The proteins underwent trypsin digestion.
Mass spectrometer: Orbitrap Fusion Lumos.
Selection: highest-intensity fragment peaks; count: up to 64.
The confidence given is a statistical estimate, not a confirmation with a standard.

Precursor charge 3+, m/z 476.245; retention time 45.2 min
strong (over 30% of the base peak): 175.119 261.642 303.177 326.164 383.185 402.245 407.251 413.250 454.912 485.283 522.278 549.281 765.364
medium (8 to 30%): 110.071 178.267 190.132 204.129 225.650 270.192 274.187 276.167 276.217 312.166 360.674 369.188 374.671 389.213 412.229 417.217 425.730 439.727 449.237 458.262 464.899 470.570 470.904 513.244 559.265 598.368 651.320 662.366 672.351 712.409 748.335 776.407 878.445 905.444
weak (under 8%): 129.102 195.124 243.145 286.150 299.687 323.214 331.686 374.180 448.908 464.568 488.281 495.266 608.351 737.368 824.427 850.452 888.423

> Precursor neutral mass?
1425.713 Da [(m/z − 1.00728) × 3].

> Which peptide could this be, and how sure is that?
#1 RLHDENLM[Oxidation]VQR: 99%

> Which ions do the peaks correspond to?
383.185 [b6++], 402.245 [y3+], 261.642 [b4++], 485.283 [y4-CH4SO+], 765.364 [b6+], 549.281 [y4+], 326.164 [b5++], 522.278 [b4+], 303.177 [y2+], 454.912 [prec-CH4SO+++], 175.119 [y1+], 407.251 [b3+], 598.368 [y5-CH4SO+], 439.727 [b7++], 651.320 [b5+], 204.129 [b3++], 662.366 [y5+], 470.904 [prec-NH3+++ 13C], 712.409 [y6-CH4SO+], 374.671 [b6-NH3++], 776.407 [y6+], 270.192 [b2+], 470.570 [prec-NH3+++], 878.445 [b7+], 905.444 [y7+], 748.335 [b6-NH3+], 110.071 [immonium H], 513.244 [b8++], 331.686 [y5++], 374.180 [b6-H2O++], 195.124 [b3-H2O++], 286.150 [y2-NH3+], 850.452 [a7+], 737.368 [a6+], 299.687 [y5-CH4SO++], 888.423 [y7-NH3+]

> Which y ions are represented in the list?
y1, y2, y3, y4, y5, y6 and y7.

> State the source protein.
Condensin complex subunit 1 (YCS4, Q06156), residues 1022 to 1032.

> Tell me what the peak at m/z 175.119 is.
m/z 175.119 is assigned as y1+, that is, the last residue (R), charge 1+.